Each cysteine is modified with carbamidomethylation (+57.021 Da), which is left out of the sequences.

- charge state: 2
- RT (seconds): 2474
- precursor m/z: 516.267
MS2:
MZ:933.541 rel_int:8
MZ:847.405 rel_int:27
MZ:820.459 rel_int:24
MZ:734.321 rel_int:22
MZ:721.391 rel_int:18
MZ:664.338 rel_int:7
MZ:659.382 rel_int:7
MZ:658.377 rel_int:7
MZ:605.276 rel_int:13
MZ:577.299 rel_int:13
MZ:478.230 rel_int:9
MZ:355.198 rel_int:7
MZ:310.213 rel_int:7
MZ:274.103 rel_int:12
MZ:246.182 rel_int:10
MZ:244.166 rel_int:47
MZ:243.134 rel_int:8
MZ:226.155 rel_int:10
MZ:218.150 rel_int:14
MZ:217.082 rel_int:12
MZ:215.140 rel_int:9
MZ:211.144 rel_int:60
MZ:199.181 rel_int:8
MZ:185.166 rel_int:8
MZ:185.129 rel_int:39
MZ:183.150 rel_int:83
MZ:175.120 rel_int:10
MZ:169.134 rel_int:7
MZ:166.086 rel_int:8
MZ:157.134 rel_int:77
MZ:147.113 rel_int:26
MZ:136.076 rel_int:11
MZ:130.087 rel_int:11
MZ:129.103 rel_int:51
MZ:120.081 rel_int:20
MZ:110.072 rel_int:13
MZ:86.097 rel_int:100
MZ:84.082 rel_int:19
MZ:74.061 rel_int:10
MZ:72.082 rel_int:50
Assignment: ALLEDDEVK
ID confidence: 99%
Modified residues: none; Elemental formula: C44H74N10O18; Neutral mass: 1030.519 Da; Order not shown by the fragments: A1-L2, D5-E7
Marked peaks: [(86.097, "imm(L/I)"), (157.134, "a2"), (129.103, "y1-H2O"), (72.082, "imm(V)"), (185.129, "b2"), (847.405, "y7"), (147.113, "y1"), (734.321, "y6"), (84.082, "imm(K-NH3)"), (605.276, "y5"), (130.087, "y1-NH3"), (246.182, "y2"), (215.140, "LE-CO internal"), (243.134, "LE internal")]

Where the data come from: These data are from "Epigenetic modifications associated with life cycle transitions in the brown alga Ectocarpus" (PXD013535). organism=Ectocarpus siliculosus. Recorded for this sample: strain: Ec32; material: histones from isolated nuclei; extract: acid-extracted histones, SDS-PAGE gel band, protease digest. The peptides result from digestion with trypsin. How were the spectra acquired? On Q Exactive HF-X, using HCD.